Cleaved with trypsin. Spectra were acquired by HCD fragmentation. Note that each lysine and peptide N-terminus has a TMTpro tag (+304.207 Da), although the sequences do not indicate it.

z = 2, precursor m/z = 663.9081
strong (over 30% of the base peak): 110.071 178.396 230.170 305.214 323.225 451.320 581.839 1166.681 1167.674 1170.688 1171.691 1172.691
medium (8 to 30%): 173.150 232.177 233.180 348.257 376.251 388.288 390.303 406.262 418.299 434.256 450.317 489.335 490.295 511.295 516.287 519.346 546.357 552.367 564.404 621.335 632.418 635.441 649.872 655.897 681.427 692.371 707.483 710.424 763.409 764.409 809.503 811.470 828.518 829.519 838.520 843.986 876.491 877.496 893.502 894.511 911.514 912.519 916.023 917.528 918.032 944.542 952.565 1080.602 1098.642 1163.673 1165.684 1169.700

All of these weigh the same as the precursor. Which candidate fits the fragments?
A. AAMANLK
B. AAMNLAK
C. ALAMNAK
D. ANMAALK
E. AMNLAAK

Answer: D
Series b and y, matched ions: 5 for A, 5 for B, 4 for C, 9 for D and 4 for E.

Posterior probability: 0.99
Marked peaks:
305.214: intact tag
348.257: a1
376.251: b1
451.320: y1
490.295: b2
564.404: y2
621.335: b3
635.441: y3
692.371: b4
763.409: b5
876.491: b6